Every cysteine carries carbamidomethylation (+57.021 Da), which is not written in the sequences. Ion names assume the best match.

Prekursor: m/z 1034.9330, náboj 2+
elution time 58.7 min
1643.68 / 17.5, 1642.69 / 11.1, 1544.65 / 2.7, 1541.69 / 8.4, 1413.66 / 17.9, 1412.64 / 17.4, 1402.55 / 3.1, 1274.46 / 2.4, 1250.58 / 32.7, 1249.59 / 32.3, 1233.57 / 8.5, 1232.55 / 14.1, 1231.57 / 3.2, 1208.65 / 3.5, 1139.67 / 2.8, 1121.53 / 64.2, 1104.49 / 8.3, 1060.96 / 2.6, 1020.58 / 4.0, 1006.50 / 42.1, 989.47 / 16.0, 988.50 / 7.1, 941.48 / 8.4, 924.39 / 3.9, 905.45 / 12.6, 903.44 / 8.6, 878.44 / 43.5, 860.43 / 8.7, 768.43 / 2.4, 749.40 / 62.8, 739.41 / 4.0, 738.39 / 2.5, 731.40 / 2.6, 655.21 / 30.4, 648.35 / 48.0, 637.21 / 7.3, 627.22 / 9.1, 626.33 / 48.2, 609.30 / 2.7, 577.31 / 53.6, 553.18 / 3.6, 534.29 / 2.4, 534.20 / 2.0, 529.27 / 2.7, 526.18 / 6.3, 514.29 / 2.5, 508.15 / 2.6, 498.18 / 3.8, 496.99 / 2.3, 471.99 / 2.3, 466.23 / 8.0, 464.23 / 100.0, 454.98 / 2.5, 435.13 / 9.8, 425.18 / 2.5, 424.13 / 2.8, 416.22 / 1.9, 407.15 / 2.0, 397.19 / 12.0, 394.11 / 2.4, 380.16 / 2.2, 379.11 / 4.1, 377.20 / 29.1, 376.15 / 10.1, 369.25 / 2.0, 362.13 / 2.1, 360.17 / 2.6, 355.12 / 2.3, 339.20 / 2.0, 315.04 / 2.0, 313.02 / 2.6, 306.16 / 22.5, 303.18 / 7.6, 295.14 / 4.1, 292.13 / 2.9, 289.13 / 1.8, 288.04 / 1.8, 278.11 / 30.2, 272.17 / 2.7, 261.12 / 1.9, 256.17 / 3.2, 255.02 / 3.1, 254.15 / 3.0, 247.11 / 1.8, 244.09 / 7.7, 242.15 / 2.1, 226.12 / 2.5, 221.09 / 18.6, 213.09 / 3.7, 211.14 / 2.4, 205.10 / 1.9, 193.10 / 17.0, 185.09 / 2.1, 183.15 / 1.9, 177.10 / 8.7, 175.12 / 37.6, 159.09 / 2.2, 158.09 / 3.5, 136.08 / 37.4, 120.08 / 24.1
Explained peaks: 120.08 (imm F), 136.08 (imm Y), 158.09 (y1-NH3), 175.12 (y1), 177.10 (int GF-CO), 193.10 (a2), 205.10 (int GF), 221.09 (b2), 244.09 (int QD), 289.13 (y2-NH3), 292.13 (int YQ), 306.16 (y2), 360.17 (y3-NH3), 377.20 (y3), 464.23 (y4), 577.31 (y5), 648.35 (y6), 749.40 (y7), 860.43 (y8-H2O), 878.44 (y8), 989.47 (y9-NH3), 1006.50 (y9), 1104.49 (y10-NH3), 1121.53 (y10), 1231.57 (y11-H2O), 1232.55 (y11-NH3), 1249.59 (y11), 1250.58 (y11 isotope), 1412.64 (y12), 1541.69 (y13)
Peptide: YGFCEYQDQETALSAMR (probable)
Modifications: only the fixed ones | Monoisotopic mass: 2067.8666 Da | Bond coverage: 14 of 16

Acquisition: Origin (species): Homo sapiens. Fragmentation = HCD.